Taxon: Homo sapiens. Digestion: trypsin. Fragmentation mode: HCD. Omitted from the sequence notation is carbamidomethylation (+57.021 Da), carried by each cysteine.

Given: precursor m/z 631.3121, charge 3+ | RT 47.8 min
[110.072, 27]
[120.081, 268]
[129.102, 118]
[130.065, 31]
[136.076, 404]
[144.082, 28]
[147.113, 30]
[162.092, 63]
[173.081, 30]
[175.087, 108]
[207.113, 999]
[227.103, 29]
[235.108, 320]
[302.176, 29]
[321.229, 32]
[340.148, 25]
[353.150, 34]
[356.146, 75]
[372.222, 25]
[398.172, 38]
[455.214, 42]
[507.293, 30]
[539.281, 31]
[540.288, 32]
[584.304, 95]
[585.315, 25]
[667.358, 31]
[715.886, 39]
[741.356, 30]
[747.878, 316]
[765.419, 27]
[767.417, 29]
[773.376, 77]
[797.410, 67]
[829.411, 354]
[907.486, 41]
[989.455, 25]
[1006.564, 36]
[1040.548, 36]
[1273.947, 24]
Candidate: SFYPEEVSSM(ox)VLTKMK, probable, 85%; something unlisted, unlikely, 15%
Mods: oxidation on M10; Calculated mass: 1890.9107 Da; Explained intensity: 78%; Organism: Homo sapiens; Order taken from the database: S1-F2, P4-V7, S8-L12, T13-M15
Annotated peaks: 120.081 is imm. F; 129.102 is y1-H2O; 136.076 is imm. Y; 147.113 is y1; 207.113 is a2; 227.103 is internal PE; 235.108 is b2; 302.176 is y5-NH3^2+; 356.146 is internal PEE; 398.172 is b3; 455.214 is internal PEEV; 507.293 is y4; 715.886 is y13-CH4SO^2+; 747.878 is y13^2+; 797.410 is y14-CH4SO^2+; 829.411 is y14^2+; 1040.548 is y9